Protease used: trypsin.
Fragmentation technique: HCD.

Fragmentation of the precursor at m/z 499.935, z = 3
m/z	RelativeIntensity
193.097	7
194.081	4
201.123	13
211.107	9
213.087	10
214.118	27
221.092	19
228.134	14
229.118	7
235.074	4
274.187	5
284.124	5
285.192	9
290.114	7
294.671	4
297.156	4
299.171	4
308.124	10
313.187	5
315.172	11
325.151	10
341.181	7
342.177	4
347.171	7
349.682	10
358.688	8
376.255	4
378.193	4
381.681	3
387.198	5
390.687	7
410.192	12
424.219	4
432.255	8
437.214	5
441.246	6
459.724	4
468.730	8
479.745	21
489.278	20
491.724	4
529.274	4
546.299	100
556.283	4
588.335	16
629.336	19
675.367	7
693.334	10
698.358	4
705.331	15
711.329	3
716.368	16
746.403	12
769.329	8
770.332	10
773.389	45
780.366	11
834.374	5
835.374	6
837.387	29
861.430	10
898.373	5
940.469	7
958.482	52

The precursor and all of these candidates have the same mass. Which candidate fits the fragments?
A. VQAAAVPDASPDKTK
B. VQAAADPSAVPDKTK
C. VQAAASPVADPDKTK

Select A (VQAAAVPDASPDKTK). b and y ions matched to peaks: 12 for A, 8 for B and 7 for C.

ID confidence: 0.99
Annotation: y3 376.255, y5 588.335, y5^2 294.671, y6 675.367, y7 746.403, y8 861.430, y9 958.482, y9^2 479.745, y10^2 529.274, b2 228.134, b3 299.171, b5 441.246, y9-18 940.469, y11-17^2 556.283, b2-17 211.107, b5-17 424.219, int AAA 214.118, int PDA 284.124, int AAAV 313.187, int PDK 341.181, int QAAA 342.177